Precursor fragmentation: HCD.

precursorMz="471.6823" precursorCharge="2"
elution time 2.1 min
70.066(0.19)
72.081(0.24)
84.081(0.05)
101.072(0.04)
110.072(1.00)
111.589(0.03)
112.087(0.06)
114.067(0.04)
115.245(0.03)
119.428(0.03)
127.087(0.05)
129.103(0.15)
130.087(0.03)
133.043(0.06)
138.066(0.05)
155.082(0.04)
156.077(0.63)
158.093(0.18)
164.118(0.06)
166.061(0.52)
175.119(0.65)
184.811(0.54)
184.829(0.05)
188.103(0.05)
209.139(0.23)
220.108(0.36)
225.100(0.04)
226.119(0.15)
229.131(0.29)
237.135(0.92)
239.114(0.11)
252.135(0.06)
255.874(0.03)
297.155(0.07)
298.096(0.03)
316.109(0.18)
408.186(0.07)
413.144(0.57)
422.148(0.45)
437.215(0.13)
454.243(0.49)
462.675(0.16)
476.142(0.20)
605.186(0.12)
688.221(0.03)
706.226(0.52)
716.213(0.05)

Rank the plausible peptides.
VHTEC[Carbamidomethyl]C[Carbamidomethyl]H (99%)

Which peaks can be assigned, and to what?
{"immonium V": 72.081, "immonium H": 110.072, "immonium C(cam)": 133.043, "y1-H2O": 138.066, "y1": 156.077, "a2": 209.139, "b2": 237.135, "int(HT)": 239.114, "y2-H2O": 298.096, "y2": 316.109, "y6-H2O++": 413.144, "y6++": 422.148, "precursor-H2O++": 462.675, "y3": 476.142, "y4": 605.186, "y5-H2O": 688.221, "y5": 706.226}

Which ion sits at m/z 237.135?
The peak at m/z 237.135 comes from b2, that is, the first 2 residues (VH), charge 1+.

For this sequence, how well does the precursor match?
Error in ppm: +1.8 (calculated m/z 471.6815).